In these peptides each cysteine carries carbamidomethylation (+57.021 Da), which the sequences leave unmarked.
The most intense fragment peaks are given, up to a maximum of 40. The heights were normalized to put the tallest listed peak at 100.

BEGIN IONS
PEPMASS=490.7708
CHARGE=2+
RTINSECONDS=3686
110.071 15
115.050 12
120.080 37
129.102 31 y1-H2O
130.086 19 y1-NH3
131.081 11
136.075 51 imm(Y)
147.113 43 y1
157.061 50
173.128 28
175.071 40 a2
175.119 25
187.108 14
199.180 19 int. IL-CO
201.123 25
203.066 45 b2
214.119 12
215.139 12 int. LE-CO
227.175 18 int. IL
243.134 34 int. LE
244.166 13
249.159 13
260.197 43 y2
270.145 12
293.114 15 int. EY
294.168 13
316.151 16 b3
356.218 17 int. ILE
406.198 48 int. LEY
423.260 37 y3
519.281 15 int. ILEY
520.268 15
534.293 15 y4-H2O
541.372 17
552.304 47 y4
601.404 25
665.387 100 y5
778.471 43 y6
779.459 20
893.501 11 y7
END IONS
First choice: SDILEYLK 99%
Error: +4.5 ppm
Explained intensity: 67%
Backbone bonds with an ion: 7 of 7
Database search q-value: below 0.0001
Neutral mass: 979.527 Da

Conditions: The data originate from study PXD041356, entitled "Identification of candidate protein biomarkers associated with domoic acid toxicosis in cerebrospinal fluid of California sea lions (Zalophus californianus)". Taxonomy: Zalophus californianus. Enzyme: trypsin. For these measurements the instrument was Orbitrap Fusion Lumos.